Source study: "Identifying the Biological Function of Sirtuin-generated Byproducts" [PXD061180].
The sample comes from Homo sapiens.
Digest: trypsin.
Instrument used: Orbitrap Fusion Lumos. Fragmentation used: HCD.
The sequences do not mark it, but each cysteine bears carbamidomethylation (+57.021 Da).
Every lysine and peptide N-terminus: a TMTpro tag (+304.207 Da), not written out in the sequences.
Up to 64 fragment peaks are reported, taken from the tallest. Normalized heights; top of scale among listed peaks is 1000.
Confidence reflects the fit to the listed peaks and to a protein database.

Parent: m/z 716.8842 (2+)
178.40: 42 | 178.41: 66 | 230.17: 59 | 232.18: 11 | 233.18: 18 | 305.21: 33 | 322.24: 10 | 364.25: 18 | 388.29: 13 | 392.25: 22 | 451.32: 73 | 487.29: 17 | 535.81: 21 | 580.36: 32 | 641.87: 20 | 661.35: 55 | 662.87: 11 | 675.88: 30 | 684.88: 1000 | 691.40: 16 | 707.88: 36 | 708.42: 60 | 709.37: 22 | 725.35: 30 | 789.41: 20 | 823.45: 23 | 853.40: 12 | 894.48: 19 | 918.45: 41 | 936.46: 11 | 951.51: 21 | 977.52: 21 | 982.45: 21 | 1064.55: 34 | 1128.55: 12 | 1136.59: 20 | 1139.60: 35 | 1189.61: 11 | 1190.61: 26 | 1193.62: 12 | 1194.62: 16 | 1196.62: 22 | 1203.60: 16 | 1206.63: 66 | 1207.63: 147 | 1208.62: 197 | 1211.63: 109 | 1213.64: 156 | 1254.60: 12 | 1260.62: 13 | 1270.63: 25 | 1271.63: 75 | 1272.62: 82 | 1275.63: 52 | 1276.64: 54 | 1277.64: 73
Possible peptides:
1. SM[+15.9949]ADQEK 0.90
Precursor mass error: +1.0 ppm; Share of listed intensity explained: 48%; Bonds covered: 6 of 6; Protein match: Pyrroline-5-carboxylate reductase 2 (PYCR2, Q96C36); Species: Homo sapiens; Order not shown by the fragments: none
Peak annotations:
tag ion: 305.21
a1: 364.25
b1: 392.25
y1: 451.32
y2: 580.36
b4-CH4SO: 661.35
precursor-CH4SO²⁺: 684.88
y3-NH3: 691.40
precursor-H2O²⁺: 707.88
y3: 708.42
b4: 725.35
b5-CH4SO: 789.41
y4: 823.45
b5: 853.40
y5: 894.48
b6-CH4SO: 918.45
y6-CH4SO: 977.52
b6: 982.45